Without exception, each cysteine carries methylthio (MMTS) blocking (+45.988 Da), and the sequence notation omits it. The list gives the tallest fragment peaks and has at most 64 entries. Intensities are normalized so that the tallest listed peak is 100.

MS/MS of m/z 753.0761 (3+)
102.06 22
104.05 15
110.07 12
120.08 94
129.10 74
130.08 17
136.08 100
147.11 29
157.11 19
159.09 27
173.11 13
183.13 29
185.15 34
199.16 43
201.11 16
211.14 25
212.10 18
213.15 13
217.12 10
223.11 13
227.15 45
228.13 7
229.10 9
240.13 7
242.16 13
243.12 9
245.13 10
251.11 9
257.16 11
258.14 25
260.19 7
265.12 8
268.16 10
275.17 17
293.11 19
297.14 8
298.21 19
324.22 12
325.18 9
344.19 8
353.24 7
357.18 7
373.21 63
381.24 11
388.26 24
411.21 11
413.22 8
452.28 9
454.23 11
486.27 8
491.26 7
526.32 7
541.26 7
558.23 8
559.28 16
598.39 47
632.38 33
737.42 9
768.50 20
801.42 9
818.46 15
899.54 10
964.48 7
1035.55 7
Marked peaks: imm. Y (136.08); y1-H2O (129.10); y5 (598.39); y2-NH3 (258.14); y3 (388.26); imm. E (102.06); y7 (768.50); b3 (298.21); y2 (275.17); imm. M (104.05); internal PNLE (454.23); y2-H2O (257.16); y8 (899.54); internal GLP (268.16); b7 (737.42); internal PNL (325.18); internal PIIQ (452.28); internal NLE (357.18); b5 (526.32); internal PNLES (541.26)
First choice: ILAIDPNLESYEMGLPIIQK
ID confidence: good
Chemical formula: C103H169N23O31S; Calculated mass: 2256.2076 Da; Explained intensity: 36%; Bonds covered: 8 of 19; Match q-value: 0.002; Protein match: caffeoyl-CoA O-methyltransferase (M0ZQV9); Location: 143-162; Precursor neutral mass: 2256.206 Da

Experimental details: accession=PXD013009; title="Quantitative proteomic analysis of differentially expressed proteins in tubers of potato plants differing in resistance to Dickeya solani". Taxonomy: Solanum tuberosum. Sample details: material: tuber tissue. The protein sample was treated with trypsin for digestion. MS used: Q Exactive.